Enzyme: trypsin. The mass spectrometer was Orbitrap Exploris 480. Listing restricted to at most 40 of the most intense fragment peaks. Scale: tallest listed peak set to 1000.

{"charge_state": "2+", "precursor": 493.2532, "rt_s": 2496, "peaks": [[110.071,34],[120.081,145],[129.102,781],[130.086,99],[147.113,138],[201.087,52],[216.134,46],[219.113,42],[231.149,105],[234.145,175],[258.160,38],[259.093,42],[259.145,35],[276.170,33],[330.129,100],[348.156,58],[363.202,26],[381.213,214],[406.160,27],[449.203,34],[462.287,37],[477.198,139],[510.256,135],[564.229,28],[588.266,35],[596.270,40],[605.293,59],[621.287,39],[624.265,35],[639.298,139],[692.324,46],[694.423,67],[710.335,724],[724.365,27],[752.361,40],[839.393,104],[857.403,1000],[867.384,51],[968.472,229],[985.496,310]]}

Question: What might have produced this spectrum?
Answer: KFAEEFSK
Match probability: 0.99
Next best: -

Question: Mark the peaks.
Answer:
147.113 y1
234.145 y2
381.213 y3
510.256 y4
639.298 y5
710.335 y6
857.403 y7
276.170 b2
605.293 b5
752.361 b6
839.393 b7
129.102 y1-H2O
130.086 y1-NH3
216.134 y2-H2O
363.202 y3-H2O
621.287 y5-H2O
692.324 y6-H2O
258.160 b2-H2O
259.145 b2-NH3
588.266 b5-NH3
724.365 a6
985.496 precursor
201.087 int AE
219.113 int FA
259.093 int EE
330.129 int AEE
348.156 int FAE
406.160 int EEF
477.198 int FAEE
120.081 immonium F

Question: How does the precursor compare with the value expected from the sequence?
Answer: Expected m/z 493.2531; deviation +0.2 ppm.